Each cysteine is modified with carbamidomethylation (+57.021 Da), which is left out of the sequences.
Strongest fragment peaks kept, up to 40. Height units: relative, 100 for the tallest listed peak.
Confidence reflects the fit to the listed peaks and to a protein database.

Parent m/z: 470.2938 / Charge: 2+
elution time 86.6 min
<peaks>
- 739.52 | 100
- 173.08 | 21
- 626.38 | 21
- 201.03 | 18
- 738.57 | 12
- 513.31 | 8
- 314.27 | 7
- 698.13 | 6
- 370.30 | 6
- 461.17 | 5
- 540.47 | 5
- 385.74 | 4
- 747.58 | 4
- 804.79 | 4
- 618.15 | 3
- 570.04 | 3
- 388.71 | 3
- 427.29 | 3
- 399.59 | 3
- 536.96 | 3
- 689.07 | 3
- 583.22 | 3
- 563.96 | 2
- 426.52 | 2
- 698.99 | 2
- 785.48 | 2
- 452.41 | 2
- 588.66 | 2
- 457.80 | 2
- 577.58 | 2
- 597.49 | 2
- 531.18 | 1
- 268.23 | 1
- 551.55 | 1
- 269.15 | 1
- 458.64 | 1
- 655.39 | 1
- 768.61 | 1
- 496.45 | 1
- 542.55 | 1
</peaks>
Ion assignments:
268.23: y2 +IK[+8.0142]
626.38: y5 +INM
739.52: y6 +L
370.30: y6++
201.03: b2 +SI
314.27: b3 +L
427.29: b4 +I
785.48: b7 +NMI
173.08: a2
Possible peptides:
* SILINMIK[+8.0142] 99%
Mods: a heavy SILAC label on K8
Chemical formula: C36[13C]6H78N8[15N]2O11S
Calculated mass: 938.5714 Da
Precursor error: +1.7 ppm
Matched intensity: 65%
Bond coverage: 5 of 7
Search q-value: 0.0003
Protein match: Cell division protein FtsA (ftsA, P63764)
Taxon: Staphylococcus aureus

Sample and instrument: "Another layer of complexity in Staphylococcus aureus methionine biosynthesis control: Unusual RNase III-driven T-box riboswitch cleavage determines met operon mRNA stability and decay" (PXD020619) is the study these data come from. The sample originates from Staphylococcus aureus subsp. aureus str. Newman. The enzyme used for digestion was trypsin. How were the ions fragmented? By CID. Fragment m/z values are accurate only to about 0.5.